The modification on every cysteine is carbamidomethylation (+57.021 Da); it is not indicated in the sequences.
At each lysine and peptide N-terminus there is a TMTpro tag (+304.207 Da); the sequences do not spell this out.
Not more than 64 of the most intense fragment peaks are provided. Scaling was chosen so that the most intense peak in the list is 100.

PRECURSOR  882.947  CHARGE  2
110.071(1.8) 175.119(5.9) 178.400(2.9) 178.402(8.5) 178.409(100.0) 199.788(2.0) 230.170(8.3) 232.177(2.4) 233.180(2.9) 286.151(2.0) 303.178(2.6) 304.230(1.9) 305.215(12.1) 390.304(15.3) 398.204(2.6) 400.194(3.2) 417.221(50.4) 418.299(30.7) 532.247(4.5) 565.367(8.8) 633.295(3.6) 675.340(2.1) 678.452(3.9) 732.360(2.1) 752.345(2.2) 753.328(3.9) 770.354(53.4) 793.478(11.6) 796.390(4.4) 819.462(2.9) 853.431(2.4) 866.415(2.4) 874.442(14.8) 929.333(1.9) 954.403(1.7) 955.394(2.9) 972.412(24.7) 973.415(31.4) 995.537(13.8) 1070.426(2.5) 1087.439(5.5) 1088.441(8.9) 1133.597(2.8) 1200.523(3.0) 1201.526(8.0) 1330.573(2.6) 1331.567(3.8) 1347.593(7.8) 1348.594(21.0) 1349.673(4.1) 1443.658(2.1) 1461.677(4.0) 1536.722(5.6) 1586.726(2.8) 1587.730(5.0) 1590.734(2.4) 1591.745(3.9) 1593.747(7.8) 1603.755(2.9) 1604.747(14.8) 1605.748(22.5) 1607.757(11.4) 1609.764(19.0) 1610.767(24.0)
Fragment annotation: 175.12 y1+, 303.18 y2+, 417.22 y3+, 532.25 y4+, 633.30 y5+, 770.35 y6+, 972.41 y8+, 1087.44 y9+, 1200.52 y10+, 1347.59 y11+, 418.30 b1+, 565.37 b2+, 678.45 b3+, 793.48 b4+, 995.54 b6+, 286.15 y2-NH3+, 400.19 y3-NH3+, 752.35 y6-H2O+, 753.33 y6-NH3+, 954.40 y8-H2O+, 955.39 y8-NH3+, 1330.57 y11-NH3+, 390.30 a1+, 110.07 immonium H, 305.22 tag ion, 1331.57 y11-NH3+ isotope
Candidate peptides:
* IFIDSDHTDNQR (prob. 99%)
Modified residues: only the fixed ones; Theoretical neutral mass: 1763.8763 Da; Share of listed intensity explained: 43%; Observed mass: 1763.879 Da; Cleavage: one end was not made by the enzyme

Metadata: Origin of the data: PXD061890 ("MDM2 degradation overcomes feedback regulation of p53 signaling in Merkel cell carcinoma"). The sample analysed here came from Homo sapiens. Proteolytic enzyme: trypsin. Setup: Orbitrap Fusion Lumos, HCD.